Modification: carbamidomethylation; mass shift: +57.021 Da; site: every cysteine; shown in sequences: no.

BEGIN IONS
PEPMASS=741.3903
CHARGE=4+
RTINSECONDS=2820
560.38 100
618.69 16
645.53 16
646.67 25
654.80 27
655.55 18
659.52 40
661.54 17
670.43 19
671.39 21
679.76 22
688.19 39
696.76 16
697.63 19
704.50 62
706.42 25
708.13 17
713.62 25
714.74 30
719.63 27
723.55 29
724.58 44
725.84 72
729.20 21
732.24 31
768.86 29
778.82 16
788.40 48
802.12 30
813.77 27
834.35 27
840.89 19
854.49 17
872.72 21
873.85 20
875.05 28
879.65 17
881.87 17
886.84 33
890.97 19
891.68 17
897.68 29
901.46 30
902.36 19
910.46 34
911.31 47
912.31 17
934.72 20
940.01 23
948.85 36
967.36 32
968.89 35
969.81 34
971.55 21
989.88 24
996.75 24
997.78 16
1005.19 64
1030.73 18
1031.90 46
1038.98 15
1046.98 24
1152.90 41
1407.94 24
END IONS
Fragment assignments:
m/z 560.38: y5
m/z 654.80: b12++
m/z 659.52: y6
m/z 704.50: b13++
m/z 778.82: y14++
m/z 788.40: y7
m/z 879.65: y24+++
m/z 881.87: b16++
m/z 901.46: y8
m/z 902.36: y8 13C
m/z 910.46: b17++
m/z 948.85: y17++
m/z 967.36: b9 or b18++
m/z 1031.90: b19++
m/z 1046.98: y19++
m/z 1152.90: b21++
m/z 1407.94: b13
What it could be:
- VLNVGYSHPVEIVPEEGIEIEVPSQTK	99%
Bonds covered: 11 of 26 | Neutral mass: 2961.532 Da | Termini: one end was not made by the enzyme

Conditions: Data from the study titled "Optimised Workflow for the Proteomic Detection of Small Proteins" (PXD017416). The sample was obtained from Bacillus subtilis subsp. subtilis str. 168. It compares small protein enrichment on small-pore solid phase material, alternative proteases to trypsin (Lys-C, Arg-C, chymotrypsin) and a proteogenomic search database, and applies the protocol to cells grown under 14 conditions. The sample: strain: 168 trp+; material: cells (intracellular proteins); extract: Lys-C digest; method: LTQ Orbitrap Elite, CID. The proteins had been digested by trypsin. Ion dissociation was performed by CID. Fragment tolerance: 0.5 m/z.